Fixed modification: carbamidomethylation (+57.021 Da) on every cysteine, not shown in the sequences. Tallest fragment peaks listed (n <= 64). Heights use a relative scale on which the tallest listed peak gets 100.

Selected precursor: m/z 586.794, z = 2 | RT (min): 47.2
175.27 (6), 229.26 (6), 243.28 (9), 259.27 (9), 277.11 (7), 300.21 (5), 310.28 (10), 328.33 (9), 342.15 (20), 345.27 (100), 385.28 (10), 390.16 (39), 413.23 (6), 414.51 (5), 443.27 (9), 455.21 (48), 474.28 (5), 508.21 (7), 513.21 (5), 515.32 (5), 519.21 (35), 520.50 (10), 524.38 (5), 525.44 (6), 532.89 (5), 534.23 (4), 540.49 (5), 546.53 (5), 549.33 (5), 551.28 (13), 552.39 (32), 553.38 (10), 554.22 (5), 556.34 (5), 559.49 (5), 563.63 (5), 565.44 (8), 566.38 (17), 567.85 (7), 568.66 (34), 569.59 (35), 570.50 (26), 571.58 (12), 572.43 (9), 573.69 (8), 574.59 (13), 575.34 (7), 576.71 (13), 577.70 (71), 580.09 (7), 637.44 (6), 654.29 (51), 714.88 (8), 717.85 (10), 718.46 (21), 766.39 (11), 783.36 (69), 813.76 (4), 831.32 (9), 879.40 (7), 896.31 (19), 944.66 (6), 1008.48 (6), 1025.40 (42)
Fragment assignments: 277.11 is y2 +EE, 390.16 is y3 +L, 519.21 is y4 +E, 718.46 is y6 +QA, 831.32 is y7 +L, 342.15 is b3 +NNL, 455.21 is b4 +L, 654.29 is b6 +QA, 783.36 is b7 +E, 896.31 is b8 +L, 1025.40 is b9 +E, 637.44 is b6-NH3, 766.39 is b7-NH3, 879.40 is b8-NH3, 1008.48 is b9-NH3, 577.70 is precursor-H2O^2+
Interpretation: NNLLQAELEE (confident)
Modified residues: none
Elemental formula: C49H81N13O20
Calculated monoisotopic mass: 1171.5721 Da
Intensity explained: 46%
Observed mass: 1171.573 Da
Cleavage: one end was not made by the enzyme
Order not shown by the fragments: N1-L3, Q5-A6

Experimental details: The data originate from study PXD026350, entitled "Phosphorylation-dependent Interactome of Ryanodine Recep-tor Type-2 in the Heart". The sample comes from Mus musculus. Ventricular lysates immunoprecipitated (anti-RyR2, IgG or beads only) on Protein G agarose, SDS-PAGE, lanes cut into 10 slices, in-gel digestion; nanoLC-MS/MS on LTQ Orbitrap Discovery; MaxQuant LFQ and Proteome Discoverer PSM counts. The enzyme used for digestion was trypsin. Instrument used: LTQ Orbitrap Discovery. Fragmentation used: CID. Fragment m/z values are accurate only to about 0.5.